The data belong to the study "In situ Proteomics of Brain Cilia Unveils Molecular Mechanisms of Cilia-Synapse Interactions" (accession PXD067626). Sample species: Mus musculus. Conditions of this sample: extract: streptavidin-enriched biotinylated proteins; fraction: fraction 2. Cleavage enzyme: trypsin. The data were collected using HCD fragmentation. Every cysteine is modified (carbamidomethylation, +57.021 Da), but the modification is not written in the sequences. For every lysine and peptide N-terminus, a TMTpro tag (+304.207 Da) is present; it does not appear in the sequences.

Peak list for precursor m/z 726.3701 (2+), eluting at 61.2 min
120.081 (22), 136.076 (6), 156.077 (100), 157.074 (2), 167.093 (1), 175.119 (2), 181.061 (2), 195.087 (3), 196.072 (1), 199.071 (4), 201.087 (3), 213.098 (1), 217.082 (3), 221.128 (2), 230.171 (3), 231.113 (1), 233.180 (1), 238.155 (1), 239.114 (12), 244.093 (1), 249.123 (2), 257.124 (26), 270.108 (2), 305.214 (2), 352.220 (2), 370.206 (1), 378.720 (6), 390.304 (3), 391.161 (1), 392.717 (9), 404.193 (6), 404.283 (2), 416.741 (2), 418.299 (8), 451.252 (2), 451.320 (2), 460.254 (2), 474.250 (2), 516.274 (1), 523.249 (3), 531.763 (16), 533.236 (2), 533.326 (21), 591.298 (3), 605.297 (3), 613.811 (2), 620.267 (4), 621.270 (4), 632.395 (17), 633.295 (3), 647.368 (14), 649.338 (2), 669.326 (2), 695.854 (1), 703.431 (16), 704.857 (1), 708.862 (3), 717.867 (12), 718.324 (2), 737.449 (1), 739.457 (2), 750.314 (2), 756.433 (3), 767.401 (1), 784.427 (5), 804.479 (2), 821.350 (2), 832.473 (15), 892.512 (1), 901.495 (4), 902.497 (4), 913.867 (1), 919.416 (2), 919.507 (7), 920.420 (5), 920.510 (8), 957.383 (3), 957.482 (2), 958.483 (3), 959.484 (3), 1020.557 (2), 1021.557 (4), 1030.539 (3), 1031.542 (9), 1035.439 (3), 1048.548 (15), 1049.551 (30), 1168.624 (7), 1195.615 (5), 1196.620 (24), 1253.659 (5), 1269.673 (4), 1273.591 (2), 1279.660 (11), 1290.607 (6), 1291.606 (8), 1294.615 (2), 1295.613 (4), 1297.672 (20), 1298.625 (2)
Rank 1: LDVAESEFTH
Posterior probability: 0.99
Calculated mass: 1450.7265 Da
Mass error: -0.6 ppm
Protein match: Phosphatidylinositol 4-phosphate 5-kinase type-1 alpha (Pip5k1a, P70182)
Order not shown by the fragments: none
Fragment ions:
156.077	y1
257.124	y2
404.193	y3
533.236	y4
620.267	y5
919.416	y8
418.299	b1
533.326	b2
632.395	b3
703.431	b4
832.473	b5
919.507	b6
1048.548	b7
1195.615	b8
239.114	y2-H2O
901.495	b6-H2O
1030.539	b7-H2O
390.304	a1
804.479	a5
1020.557	a7
199.071	int. ES-H2O
201.087	int. AE
217.082	int. ES
221.128	int. FT-CO
231.113	int. FT-H2O
249.123	int. FT
120.081	imm F
305.214	cleaved tag
902.497	b6-H2O 13C